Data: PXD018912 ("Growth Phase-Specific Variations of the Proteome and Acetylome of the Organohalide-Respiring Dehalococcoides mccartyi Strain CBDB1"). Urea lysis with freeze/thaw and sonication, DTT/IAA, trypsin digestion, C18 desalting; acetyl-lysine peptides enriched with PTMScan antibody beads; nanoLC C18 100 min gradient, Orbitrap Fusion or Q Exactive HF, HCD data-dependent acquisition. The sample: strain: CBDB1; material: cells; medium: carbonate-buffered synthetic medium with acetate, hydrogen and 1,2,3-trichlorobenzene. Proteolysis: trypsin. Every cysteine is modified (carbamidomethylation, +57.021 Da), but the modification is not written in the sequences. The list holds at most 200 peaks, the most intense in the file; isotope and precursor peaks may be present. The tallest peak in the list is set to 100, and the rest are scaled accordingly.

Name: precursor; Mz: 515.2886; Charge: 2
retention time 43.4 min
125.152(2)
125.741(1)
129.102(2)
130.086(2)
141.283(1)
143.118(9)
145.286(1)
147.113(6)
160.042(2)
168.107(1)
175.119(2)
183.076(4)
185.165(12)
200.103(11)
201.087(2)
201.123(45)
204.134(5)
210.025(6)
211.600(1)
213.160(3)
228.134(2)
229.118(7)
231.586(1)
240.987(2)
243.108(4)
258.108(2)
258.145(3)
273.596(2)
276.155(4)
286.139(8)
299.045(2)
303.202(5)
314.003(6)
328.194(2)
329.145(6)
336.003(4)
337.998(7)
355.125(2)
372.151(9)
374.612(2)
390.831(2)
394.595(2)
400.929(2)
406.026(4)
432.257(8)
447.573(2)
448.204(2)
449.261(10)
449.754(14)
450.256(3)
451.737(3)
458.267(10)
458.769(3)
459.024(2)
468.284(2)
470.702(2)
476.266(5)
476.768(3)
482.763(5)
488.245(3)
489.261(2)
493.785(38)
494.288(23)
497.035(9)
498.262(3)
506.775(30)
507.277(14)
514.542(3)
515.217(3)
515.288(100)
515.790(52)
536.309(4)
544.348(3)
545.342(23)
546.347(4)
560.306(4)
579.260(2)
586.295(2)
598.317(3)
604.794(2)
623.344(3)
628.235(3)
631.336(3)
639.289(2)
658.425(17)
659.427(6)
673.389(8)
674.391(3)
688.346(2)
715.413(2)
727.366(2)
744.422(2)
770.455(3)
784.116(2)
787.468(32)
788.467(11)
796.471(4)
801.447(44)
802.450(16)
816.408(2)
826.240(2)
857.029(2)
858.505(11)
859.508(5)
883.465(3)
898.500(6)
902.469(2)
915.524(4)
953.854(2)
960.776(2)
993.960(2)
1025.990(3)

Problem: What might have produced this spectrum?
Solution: [Carbamyl]-AQEILREK
Certainty: highly likely

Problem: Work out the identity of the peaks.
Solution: y1-H2O at 129.102 | y1-NH3 at 130.086 | y1 at 147.113 | b2 at 243.108 | y2-H2O at 258.145 | y2 at 276.155 | b3-NH3 at 355.125 | b3 at 372.151 | y3 at 432.257 | y7-H2O^2 at 449.261 | y7-NH3^2 at 449.754 | y7-NH3^2 iso1 at 450.256 | y7^2 at 458.267 | y7^2 iso1 at 458.769 | precursor-NH3^2 at 506.775 | precursor-NH3^2 iso1 at 507.277 | precursor^2 at 515.288 | precursor^2 iso1 at 515.790 | y4 at 545.342 | y4 iso1 at 546.347 | b5 at 598.317 | y5 at 658.425 | y5 iso1 at 659.427 | y6 at 787.468 | y6 iso1 at 788.467 | b7 at 883.465 | y7-NH3 at 898.500 | y7 at 915.524

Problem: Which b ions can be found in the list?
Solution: b2, b3, b5 and b7.

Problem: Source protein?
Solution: Elongation factor Ts (tsf, A0A916NYI1), residues 36 to 43.